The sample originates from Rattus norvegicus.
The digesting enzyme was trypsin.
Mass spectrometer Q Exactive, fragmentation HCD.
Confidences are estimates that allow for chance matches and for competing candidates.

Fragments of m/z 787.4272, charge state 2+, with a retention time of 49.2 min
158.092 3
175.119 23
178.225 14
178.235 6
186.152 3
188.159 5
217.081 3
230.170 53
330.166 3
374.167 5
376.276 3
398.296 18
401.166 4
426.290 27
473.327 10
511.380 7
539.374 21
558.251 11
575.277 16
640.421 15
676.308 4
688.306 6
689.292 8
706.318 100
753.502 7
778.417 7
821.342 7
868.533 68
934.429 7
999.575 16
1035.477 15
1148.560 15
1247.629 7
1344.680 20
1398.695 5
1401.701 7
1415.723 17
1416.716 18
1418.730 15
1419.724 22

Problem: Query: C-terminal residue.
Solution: R, arginine.

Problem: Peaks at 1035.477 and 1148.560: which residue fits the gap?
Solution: Gap: 113.083 | Match: leucine or isoleucine (L/I) | Residue mass: 113.084

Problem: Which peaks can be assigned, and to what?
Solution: [(175.119, "y1 +R"), (575.277, "y5"), (706.318, "y6 +M"), (821.342, "y7 +D"), (934.429, "y8 +L"), (1035.477, "y9 +T"), (1148.560, "y10 +L"), (1247.629, "y11 +V"), (426.290, "b2 +[TMT6plex]-PV"), (539.374, "b3 +L"), (640.421, "b4 +T"), (753.502, "b5 +L"), (868.533, "b6 +D"), (999.575, "b7 +M"), (158.092, "y1-NH3"), (374.167, "y3-NH3"), (558.251, "y5-NH3"), (688.306, "y6-H2O"), (689.292, "y6-NH3"), (398.296, "a2"), (511.380, "a3"), (778.417, "p-H2O^2+"), (217.081, "SE internal"), (330.166, "TLD internal"), (401.166, "PSSE internal"), (230.170, "intact tag")]

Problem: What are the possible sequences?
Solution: [TMT6plex]-PVLTLDMPSSER
Est. probability: 99%

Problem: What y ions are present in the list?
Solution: y1, y5, y6, y7, y8, y9, y10 and y11.

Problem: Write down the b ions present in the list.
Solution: b2, b3, b4, b5, b6 and b7.

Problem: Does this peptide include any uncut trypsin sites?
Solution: Missed cleavages: none.

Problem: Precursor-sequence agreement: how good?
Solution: The m/z calculates to 787.4265, so the error is +0.9 ppm.